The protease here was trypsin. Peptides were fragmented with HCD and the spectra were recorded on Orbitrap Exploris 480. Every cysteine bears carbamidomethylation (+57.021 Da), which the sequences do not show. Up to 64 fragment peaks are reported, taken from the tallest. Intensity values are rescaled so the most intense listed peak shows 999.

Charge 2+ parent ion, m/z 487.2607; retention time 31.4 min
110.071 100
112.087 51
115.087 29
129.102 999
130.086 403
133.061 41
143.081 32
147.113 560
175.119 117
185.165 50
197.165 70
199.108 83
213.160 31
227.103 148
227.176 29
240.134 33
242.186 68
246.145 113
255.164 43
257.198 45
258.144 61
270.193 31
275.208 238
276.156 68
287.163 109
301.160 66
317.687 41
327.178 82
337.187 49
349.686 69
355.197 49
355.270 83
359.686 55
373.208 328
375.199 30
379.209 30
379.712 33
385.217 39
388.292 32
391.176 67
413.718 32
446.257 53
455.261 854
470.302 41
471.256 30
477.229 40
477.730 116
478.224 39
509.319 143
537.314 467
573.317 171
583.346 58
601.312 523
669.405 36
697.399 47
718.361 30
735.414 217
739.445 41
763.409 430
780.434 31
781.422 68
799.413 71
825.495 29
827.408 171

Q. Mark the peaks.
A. 147.113 -> y1 | 276.156 -> y2 | 373.208 -> y3 | 583.346 -> y5 | 739.445 -> y6 | 391.176 -> b3 | 601.312 -> b5 | 301.160 -> b5++ | 349.686 -> b6++ | 827.408 -> b7 | 129.102 -> y1-H2O | 130.086 -> y1-NH3 | 258.144 -> y2-H2O | 355.197 -> y3-H2O | 327.178 -> b3-CH4SO | 537.314 -> b5-CH4SO | 763.409 -> b7-CH4SO | 573.317 -> a5 | 799.413 -> a7 | 455.261 -> p-CH4SO++ | 112.087 -> immonium R-NH3

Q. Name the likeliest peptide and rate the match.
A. {"SM(ox)RPLPEK": "near certain"}